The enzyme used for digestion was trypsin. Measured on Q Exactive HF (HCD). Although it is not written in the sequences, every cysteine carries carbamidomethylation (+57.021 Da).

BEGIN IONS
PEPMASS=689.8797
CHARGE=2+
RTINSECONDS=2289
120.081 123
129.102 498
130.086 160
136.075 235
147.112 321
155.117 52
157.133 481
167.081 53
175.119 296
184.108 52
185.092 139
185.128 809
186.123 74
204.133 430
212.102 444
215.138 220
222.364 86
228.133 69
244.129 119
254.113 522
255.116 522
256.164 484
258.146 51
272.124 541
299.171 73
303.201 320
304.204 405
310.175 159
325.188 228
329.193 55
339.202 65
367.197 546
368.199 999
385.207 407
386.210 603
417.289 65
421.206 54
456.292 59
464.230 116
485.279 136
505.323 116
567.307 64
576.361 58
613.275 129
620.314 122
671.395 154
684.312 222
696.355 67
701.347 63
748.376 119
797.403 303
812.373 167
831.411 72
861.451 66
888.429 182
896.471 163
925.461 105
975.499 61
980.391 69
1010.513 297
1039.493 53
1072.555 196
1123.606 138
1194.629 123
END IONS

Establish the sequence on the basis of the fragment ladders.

The precursor is at m/z 689.8797, its charge is 2+, and its neutral mass is 1377.745 Da.

Stepping through the y ions from the C-terminus, beginning from water plus a proton (19.018):
y1 147.112: +128.094 = K
y2 310.175: +163.063 = Y
y4 567.307: +257.132 = a gap, perhaps A + W, or E + K, or R + T
y5 696.355: +129.048 = E
y6 797.403: +101.048 = T
y7 896.471: +99.068 = V
y8 1010.513: +114.042 = N
y9 1123.606: +113.093 = L/I
y10 1194.629: +71.023 = A
The gap from the last y ion to the whole peptide (MH+) is 184.12, which corresponds to a gap, perhaps A + L/I

The b series is read from the N-terminus and starts from a proton (1.007):
b2 185.128: +184.121 = a gap, perhaps A + L/I
b3 256.164: +71.036 = A

So far the sequence reads <gap 184.121>ALNVTE<gap 257.132>YK, with masses in place of the unread parts. L stands for leucine or isoleucine, which have the same mass.

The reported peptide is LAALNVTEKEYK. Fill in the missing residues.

LA accounts for the 184.121 gap (calc. 184.121).
KE accounts for the 257.132 gap (calc. 257.138).
The peptide's calculated mass is 1377.750 Da.

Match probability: 0.99
Assignments:
129.10: y1-H2O
130.09: y1-NH3
136.08: imm(Y)
147.11: y1
157.13: a2
185.13: b2
256.16: b3
299.17: int(ALN)
310.18: y2
421.21: y3-H2O
567.31: y4
696.36: y5
797.40: y6
896.47: y7
1010.51: y8
1123.61: y9
1194.63: y10